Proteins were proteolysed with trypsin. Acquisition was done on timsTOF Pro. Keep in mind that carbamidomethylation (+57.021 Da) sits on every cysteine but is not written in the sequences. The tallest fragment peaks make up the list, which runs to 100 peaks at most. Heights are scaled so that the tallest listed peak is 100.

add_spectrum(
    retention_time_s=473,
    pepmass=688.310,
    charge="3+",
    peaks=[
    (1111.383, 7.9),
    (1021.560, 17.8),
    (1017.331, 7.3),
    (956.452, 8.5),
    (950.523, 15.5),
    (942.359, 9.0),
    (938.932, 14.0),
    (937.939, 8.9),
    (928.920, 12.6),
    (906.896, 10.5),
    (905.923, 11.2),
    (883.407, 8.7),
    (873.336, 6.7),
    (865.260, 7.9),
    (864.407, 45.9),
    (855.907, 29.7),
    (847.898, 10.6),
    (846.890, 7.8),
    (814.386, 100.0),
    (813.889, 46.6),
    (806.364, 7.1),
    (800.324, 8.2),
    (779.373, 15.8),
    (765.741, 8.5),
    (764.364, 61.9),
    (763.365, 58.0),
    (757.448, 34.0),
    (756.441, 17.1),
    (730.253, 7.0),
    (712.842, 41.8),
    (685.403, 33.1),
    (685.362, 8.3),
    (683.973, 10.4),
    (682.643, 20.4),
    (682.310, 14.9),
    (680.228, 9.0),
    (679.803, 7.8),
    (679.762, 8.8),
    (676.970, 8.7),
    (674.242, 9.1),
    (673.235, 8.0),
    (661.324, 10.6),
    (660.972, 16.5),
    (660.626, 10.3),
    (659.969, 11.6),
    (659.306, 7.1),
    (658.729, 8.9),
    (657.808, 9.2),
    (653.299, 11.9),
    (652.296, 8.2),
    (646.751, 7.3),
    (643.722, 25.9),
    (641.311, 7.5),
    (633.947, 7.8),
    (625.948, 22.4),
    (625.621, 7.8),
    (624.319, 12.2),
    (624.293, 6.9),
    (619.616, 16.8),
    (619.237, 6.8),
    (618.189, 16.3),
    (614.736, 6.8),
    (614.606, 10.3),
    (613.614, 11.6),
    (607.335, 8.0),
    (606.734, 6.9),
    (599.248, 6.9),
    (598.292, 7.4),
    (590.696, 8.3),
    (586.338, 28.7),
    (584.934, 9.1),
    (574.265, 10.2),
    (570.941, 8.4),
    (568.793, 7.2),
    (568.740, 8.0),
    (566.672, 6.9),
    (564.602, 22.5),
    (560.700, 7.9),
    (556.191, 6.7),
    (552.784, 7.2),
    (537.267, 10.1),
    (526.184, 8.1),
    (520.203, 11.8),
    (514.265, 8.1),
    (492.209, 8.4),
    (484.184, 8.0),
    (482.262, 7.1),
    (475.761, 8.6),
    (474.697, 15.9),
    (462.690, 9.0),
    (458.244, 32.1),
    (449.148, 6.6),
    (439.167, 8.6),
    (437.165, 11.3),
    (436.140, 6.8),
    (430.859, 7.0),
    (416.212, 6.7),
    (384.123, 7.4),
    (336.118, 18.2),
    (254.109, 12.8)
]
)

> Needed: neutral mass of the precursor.
The value is 2061.908 Da, the product of (m/z − 1.00728) and 3.

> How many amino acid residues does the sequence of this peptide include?
Its length is 18 residues.

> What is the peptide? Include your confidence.
STM[Oxidation]TTTCQDAGHAVKPWR
Confidence in the match: 99%
Other contenders: none in contention

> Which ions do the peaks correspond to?
458.244 is y3, 586.338 is y4, 685.403 is y5, 756.441 is y6, 950.523 is y8, 475.761 is y8++, 1021.560 is y9, 568.793 is y10++, 712.842 is y12++, 763.365 is y13++, 813.889 is y14++, 864.407 is y15++, 937.939 is y16++, 625.621 is y16+++, 336.118 is b3, 437.165 is b4, 624.319 is y11-NH3++, 855.907 is y15-NH3++, 905.923 is y16-CH4SO++, 928.920 is y16-H2O++, 520.203 is b5-H2O, 682.310 is p-H2O+++, 682.643 is p-NH3+++